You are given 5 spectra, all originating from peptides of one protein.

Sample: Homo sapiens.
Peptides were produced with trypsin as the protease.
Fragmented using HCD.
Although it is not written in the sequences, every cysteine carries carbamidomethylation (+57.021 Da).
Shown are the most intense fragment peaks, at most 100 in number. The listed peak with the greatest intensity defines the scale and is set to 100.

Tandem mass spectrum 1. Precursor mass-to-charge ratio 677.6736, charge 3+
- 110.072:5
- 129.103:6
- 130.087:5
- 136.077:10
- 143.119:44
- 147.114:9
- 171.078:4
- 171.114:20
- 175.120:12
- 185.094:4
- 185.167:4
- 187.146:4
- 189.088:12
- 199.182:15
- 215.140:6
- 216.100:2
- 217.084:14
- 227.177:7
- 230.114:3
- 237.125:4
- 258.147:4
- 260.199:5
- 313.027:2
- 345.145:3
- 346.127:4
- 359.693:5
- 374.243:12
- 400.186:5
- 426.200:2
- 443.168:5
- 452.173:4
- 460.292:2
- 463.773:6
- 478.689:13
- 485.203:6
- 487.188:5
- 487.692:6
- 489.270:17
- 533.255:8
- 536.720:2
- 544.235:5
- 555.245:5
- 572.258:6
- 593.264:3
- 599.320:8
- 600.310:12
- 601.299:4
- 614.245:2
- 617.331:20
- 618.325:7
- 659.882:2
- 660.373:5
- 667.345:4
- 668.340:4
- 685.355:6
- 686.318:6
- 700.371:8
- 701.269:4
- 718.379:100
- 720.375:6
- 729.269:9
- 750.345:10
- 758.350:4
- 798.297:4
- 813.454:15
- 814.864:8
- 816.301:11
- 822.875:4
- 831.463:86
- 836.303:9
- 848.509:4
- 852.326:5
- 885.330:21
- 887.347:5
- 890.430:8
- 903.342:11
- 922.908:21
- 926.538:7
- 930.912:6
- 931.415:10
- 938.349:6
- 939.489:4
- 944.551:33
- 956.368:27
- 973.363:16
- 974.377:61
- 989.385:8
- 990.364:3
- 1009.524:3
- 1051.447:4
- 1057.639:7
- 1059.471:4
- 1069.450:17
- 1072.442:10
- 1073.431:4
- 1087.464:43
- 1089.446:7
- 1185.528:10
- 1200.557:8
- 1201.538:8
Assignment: SPSQGDEDSALILTQDNLK
How sure: high
Next best: none in contention
Fragment matches:
- 718.379: y6
- 831.463: y7
- 974.377: b10
- 1087.464: b11
- 944.551: y8
- 956.368: b10-H2O
- 885.330: b9-H2O
- 617.331: y5
- 1069.450: b11-H2O
- 489.270: y4
- 199.182: internal LI-CO
- 813.454: y7-H2O
- 374.243: y3
- 600.310: y5-NH3
- 903.342: b9
- 816.301: b8
- 147.114: y1
- 700.371: y6-H2O
- 1200.557: b12
- 599.320: y5-H2O
- 227.177: internal LI
- 926.538: y8-H2O
- 1057.639: y9
- 215.140: internal LT
- 129.103: y1-H2O
- 463.773: y8-H2O++
- 485.203: internal PSQGD
- 359.693: y6++
- 400.186: b4
- 130.087: y1-NH3
- 260.199: y2
- 187.146: internal LT-CO
- 1059.471: a11
- 798.297: b8-H2O
- 185.094: b2
- 230.114: internal TQ
- 345.145: internal TQD
- 216.100: internal SQ
- 614.245: internal PSQGDE

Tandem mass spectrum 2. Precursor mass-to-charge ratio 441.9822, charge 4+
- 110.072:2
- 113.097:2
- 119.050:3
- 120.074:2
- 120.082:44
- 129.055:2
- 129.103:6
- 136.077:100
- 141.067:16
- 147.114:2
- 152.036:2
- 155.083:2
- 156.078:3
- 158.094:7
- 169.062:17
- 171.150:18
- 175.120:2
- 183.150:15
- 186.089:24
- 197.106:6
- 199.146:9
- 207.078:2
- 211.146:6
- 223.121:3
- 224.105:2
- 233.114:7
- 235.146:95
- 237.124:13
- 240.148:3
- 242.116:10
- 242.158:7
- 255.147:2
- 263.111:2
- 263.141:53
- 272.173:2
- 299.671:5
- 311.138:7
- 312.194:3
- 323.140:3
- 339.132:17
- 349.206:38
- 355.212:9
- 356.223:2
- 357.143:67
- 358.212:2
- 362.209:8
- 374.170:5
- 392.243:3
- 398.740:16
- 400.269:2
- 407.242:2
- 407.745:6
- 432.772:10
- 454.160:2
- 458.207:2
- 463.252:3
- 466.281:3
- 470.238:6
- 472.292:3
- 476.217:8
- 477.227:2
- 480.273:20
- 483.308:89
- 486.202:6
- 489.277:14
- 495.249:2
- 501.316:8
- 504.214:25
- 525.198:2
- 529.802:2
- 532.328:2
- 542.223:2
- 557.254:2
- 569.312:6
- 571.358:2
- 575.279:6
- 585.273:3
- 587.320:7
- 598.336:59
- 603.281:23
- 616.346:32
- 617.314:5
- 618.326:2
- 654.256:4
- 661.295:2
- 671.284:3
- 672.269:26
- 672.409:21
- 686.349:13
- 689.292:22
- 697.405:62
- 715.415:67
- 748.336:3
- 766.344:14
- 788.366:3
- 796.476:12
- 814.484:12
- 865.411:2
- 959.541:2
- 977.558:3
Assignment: ANPGSDFVYVVDTRPK
How sure: high
Next best: none in contention
Fragment matches:
- 136.077: imm Y
- 235.146: internal VY-CO
- 483.308: y4-H2O
- 357.143: internal PGSD
- 715.415: y6
- 697.405: y6-H2O
- 598.336: y5-H2O
- 263.141: internal VY
- 120.082: imm F
- 349.206: y6-H2O++
- 616.346: y5
- 672.269: b7-NH3
- 504.214: internal PGSDF
- 186.089: b2
- 603.281: internal PGSDFV
- 689.292: b7
- 480.273: y8-H2O++
- 171.150: internal VV-CO
- 169.062: b2-NH3
- 398.740: y7-H2O++
- 489.277: y8++
- 796.476: y7-H2O
- 814.484: y7
- 242.116: internal PGS
- 199.146: internal VV
- 355.212: internal TRP
- 362.209: internal VYV
- 501.316: y4
- 242.158: y4-H2O++
- 158.094: a2
- 470.238: internal DTRP
- 407.745: y7++
- 129.103: y1-H2O
- 299.671: y5-H2O++
- 977.558: y8
- 671.284: b7-H2O
- 323.140: b4-NH3
- 788.366: b8
- 155.083: internal PG
- 542.223: b6
- 358.212: y6++
- 525.198: b6-NH3
- 224.105: internal PGS-H2O
- 529.802: y9-H2O++
- 400.269: y3
- 147.114: y1
- 959.541: y8-H2O
- 255.147: a3
- 661.295: a7

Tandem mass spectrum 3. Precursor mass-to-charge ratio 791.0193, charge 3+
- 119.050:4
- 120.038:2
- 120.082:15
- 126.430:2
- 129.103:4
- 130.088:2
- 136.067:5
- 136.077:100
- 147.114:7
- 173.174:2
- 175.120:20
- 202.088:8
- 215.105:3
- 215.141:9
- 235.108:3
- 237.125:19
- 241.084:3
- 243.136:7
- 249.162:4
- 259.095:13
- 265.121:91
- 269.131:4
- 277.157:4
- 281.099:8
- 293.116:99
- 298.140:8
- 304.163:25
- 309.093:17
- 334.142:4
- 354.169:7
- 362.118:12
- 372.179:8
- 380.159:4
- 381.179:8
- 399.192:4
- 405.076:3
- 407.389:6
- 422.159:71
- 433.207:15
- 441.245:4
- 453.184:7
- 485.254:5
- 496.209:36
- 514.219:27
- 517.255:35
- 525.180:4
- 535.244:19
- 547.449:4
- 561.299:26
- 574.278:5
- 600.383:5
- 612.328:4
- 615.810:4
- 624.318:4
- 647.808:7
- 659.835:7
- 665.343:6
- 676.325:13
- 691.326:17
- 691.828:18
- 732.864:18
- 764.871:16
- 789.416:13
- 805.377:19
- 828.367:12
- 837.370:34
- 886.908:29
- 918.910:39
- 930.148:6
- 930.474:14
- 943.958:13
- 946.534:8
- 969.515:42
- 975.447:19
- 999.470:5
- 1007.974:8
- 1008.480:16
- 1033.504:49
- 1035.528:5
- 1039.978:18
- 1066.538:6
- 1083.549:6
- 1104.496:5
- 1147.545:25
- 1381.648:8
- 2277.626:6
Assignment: YEELYCFSFN[+0.9840]PMLDKEER
How sure: high
Next best: none in contention
Fragment matches:
- 136.077: imm Y
- 293.116: b2
- 265.121: a2
- 422.159: b3
- 918.910: y14++
- 837.370: y13++
- 561.299: y4
- 304.163: y2
- 175.120: y1
- 535.244: b4
- 975.447: y15++
- 1039.978: y16++
- 433.207: y3
- 120.082: imm F
- 789.416: y6
- 259.095: internal EE
- 676.325: y5
- 828.367: y13-H2O++
- 215.141: internal EL-CO
- 372.179: internal EEL
- 243.136: internal EL
- 354.169: internal EEL-H2O
- 1104.496: y17++
- 277.157: internal LY
- 249.162: internal LY-CO
- 241.084: internal EE-H2O
- 235.108: internal FS

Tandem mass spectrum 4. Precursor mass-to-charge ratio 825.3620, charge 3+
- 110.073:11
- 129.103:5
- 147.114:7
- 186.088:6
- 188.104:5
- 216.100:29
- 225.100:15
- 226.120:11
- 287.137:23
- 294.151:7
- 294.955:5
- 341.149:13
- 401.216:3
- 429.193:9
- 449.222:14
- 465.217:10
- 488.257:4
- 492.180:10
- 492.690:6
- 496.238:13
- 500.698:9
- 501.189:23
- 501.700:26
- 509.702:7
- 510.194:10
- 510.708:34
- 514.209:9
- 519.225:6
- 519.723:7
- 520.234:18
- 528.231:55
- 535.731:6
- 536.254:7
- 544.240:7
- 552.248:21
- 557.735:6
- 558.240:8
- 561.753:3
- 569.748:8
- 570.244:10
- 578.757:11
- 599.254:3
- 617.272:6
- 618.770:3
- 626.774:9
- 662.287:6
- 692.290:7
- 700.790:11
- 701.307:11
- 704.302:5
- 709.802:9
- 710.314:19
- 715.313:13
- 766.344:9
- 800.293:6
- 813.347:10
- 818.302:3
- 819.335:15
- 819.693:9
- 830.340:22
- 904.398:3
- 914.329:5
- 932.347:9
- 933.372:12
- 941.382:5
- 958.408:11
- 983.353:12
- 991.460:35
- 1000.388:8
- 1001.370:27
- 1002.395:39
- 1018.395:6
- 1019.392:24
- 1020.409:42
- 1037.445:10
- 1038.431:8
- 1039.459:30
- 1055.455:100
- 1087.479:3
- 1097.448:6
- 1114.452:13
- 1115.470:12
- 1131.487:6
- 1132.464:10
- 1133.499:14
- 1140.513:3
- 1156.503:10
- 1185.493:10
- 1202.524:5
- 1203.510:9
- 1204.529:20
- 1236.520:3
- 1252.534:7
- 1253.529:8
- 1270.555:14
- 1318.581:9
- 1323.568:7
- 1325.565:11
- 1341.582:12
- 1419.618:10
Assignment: HSGFSTSDNSIANTPQDYSGNM[+15.9949]K
How sure: high
Next best: none in contention
Fragment matches:
- 1055.455: y9
- 528.231: y9++
- 1020.409: b10
- 1002.395: b10-H2O
- 991.460: y9-CH4SO
- 510.708: b10++
- 216.100: internal NT
- 501.700: b10-H2O++
- 287.137: internal ANT
- 830.340: y7
- 552.248: y5
- 1204.529: b12
- 710.314: b14++
- 819.335: b8
- 225.100: b2
- 1133.499: b11
- 1270.555: y11
- 715.313: y6
- 341.149: internal PQD
- 1341.582: y12
- 933.372: b9
- 701.307: b14-H2O++
- 110.073: imm H
- 226.120: internal PQ
- 578.757: y10++
- 958.408: y8
- 1037.445: y9-H2O
- 1419.618: b14
- 570.244: y10-NH3++
- 1156.503: y10
- 465.217: y4
- 429.193: b4
- 626.774: y11-H2O++
- 1318.581: b13
- 766.344: y7-CH4SO
- 819.693: prec-NH3+++
- 558.240: b11-H2O++
- 1253.529: y11-NH3
- 569.748: y10-H2O++
- 1038.431: y9-NH3
- 519.723: y9-NH3++
- 147.114: y1
- 1252.534: y11-H2O
- 294.151: y2
- 1323.568: y12-H2O
- 519.225: y9-H2O++
- 617.272: b6
- 662.287: y12-H2O++
- 186.088: internal AN
- 704.302: b7
- 188.104: internal NT-CO
- 941.382: y8-NH3
- 129.103: y1-H2O
- 401.216: y4-CH4SO

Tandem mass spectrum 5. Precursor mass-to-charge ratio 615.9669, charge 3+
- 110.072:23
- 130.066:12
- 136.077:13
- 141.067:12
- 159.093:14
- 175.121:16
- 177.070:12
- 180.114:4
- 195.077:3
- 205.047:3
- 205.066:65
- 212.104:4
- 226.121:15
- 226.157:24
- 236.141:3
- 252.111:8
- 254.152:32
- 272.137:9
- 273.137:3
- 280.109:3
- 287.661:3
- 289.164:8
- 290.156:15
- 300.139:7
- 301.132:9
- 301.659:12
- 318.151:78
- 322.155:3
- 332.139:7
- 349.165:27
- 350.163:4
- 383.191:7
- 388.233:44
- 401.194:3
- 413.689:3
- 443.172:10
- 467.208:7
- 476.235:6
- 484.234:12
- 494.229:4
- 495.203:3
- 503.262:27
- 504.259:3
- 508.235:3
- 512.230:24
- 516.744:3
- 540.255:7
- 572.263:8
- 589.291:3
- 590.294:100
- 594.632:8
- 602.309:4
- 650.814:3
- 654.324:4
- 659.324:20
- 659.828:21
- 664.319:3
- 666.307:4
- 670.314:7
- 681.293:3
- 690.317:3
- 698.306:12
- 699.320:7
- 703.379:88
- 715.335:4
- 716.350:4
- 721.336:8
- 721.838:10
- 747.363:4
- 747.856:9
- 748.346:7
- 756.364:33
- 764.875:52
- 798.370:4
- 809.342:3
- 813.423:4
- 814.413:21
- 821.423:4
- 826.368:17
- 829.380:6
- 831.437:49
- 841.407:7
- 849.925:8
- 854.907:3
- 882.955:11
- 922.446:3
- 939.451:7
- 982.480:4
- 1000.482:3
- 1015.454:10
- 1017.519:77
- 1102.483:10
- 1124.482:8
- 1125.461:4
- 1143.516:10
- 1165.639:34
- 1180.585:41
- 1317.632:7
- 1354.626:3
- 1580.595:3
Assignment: M[+15.9949]GLPNHYWQLSDVNR
How sure: high
Next best: none in contention
Fragment matches:
- 590.294: y5
- 703.379: y6
- 318.151: b3
- 1017.519: y8
- 205.066: b2
- 764.875: y12++
- 831.437: y7
- 388.233: y3
- 1180.585: y9
- 756.364: y12-NH3++
- 254.152: b3-CH4SO
- 503.262: y4
- 349.165: internal PNH
- 512.230: internal PNHY
- 110.072: imm H
- 659.828: y10++ isotope
- 814.413: y7-NH3
- 659.324: y10++
- 826.368: internal PNHYWQ
- 175.121: y1
- 290.156: a3
- 159.093: imm W
- 136.077: imm Y
- 698.306: internal PNHYW
- 177.070: a2
- 141.067: b2-CH4SO
- 1015.454: b8
- 1143.516: b9
- 301.132: internal HY
- 272.137: y2-NH3
- 572.263: b9++
- 849.925: y14++
- 289.164: y2
- 594.632: prec-CH4SO+++
- 252.111: internal NH
- 1317.632: y10
- 841.407: y14-NH3++
- 300.139: b3-H2O
- 829.380: b7
- 212.104: internal PN
- 602.309: b6-CH4SO
- 716.350: y11++
- 666.307: b6
- 813.423: y7-H2O
- 821.423: y13++
- 273.137: internal HY-CO
- 1000.482: y8-NH3
- 650.814: y10-NH3++
- 508.235: b8++

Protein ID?
Phosphatidylinositol-3-phosphate phosphatase MTMR7 (MTMR7, Q9Y216).

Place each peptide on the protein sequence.
YEELYCFSFNPMLDKEER (106-123), MGLPNHYWQLSDVNR (139-153), ANPGSDFVYVVDTRPK (229-244), HSGFSTSDNSIANTPQDYSGNMK (565-587), SPSQGDEDSALILTQDNLK (593-611).

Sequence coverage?
They cover 91 of 660 residues (14%).